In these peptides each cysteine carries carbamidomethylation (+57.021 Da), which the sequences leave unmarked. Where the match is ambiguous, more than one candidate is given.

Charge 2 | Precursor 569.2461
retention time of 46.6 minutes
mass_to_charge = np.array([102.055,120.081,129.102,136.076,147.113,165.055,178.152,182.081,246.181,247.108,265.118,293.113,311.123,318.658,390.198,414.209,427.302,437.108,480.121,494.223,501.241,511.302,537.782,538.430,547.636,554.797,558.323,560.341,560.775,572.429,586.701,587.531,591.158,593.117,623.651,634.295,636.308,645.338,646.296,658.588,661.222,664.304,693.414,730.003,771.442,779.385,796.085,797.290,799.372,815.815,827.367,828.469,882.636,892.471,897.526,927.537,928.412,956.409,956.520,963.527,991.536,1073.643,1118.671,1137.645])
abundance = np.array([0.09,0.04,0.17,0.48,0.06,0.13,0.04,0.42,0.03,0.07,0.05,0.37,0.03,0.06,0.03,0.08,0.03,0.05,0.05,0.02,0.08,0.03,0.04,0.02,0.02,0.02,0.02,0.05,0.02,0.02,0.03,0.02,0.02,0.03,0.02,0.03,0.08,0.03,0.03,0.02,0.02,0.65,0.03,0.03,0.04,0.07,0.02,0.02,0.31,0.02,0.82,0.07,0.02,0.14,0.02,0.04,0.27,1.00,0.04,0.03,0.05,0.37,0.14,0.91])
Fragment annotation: b8 (956.41), b7 (827.37), b6 (664.30), Imm-Y (136.08), y1 (182.08), y2-H2O (293.11), a7 (799.37), a8 (928.41), Imm-E (102.06), b4 (414.21), b5 (501.24), a6 (636.31), b6-H2O (646.30), y2 (311.12)
Interpretation: ARADSYYEY
Conf.: 99%
Other contenders: nothing close
Chemical formula: C51H68N12O18
Theoretical neutral mass: 1136.4775 Da
Error: +0.2 ppm
Explained intensity: 58%
Backbone bonds with an ion: 5 of 8
Protein match: Endoplasmic reticulum mannosyl-oligosaccharide 1,2-alpha-mannosidase (MAN1B1, Q9UKM7)
Position in protein: 460-468
Measured neutral mass: 1136.478 Da

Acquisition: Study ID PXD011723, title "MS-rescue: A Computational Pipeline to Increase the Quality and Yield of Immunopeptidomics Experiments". Taxon: Homo sapiens. Detergent lysis, W6/32 anti-HLA class I immunoprecipitation, acid elution, reversed-phase prefractionation pooled into two fractions (odd/even), nano-UPLC-MS/MS on Orbitrap Fusion Lumos, unspecific cleavage, label-free. The analysis was done without digesting the sample with a protease. Instrument: Orbitrap Fusion Lumos.